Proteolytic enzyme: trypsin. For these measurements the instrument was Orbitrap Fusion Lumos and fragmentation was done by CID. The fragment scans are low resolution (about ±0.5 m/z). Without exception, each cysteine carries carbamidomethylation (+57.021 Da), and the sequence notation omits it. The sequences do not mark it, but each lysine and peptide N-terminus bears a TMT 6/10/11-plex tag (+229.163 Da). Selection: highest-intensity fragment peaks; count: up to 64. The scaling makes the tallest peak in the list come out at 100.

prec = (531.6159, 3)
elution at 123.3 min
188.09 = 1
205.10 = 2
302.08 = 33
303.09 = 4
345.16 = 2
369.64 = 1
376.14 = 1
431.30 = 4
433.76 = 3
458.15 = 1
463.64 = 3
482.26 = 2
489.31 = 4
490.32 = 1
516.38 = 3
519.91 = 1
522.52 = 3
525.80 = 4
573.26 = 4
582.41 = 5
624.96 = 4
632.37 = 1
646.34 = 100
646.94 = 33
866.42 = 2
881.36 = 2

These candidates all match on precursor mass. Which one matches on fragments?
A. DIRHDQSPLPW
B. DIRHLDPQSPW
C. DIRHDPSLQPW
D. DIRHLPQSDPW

Best fit: C

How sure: confident
Fragment ions: y1 +W at 205.10; y2 +P at 302.08; y10^2 at 624.96; b1 +D at 345.16; b5 at 866.42; b5^2 at 433.76; b8^2 +PSL at 582.41; b9^2 +Q at 646.34; b9^3 at 431.30; b10^3 +P at 463.64; b8-18^2 at 573.26